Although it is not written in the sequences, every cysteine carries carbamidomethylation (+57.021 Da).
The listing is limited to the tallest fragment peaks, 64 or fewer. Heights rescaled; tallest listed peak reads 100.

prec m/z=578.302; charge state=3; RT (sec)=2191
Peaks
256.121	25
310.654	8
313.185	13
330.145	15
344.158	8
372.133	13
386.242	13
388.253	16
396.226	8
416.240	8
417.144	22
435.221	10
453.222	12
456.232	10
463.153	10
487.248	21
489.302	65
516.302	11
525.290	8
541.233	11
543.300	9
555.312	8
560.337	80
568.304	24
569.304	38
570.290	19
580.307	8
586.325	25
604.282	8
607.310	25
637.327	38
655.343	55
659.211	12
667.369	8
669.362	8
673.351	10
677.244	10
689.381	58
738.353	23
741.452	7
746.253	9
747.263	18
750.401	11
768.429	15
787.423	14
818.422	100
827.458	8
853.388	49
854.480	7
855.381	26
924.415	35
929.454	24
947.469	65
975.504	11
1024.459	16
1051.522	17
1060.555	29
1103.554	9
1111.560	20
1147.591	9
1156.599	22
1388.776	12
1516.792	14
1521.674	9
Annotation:
388.253  y3+
489.302  y4+
560.337  y5+
689.381  y6+
818.422  y7+
947.469  y8+
1060.555  y9+
1147.591  y10+
487.248  b5+
586.325  b6+
673.351  b7+
929.454  y8-H2O+
568.304  b6-H2O+
569.304  b6-NH3+
655.343  b7-H2O+
768.429  b8-H2O+
313.185  internal VNV
Best match: TATVNVSLEEEATQLK
Estimated confidence: 99%
Formula: C73H125N19O29 | Share of listed intensity explained: 49% | Precursor neutral mass: 1731.884 Da | Order not shown by the fragments: T1-N5, Q14-K16

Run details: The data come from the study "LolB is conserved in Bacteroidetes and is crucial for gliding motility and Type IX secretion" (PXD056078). The sample derives from Flavobacterium johnsoniae. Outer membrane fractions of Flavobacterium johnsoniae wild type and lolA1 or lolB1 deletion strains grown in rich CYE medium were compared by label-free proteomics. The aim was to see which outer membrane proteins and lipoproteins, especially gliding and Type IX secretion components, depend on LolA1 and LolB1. Digest: trypsin. Acquisition was done on timsTOF Pro.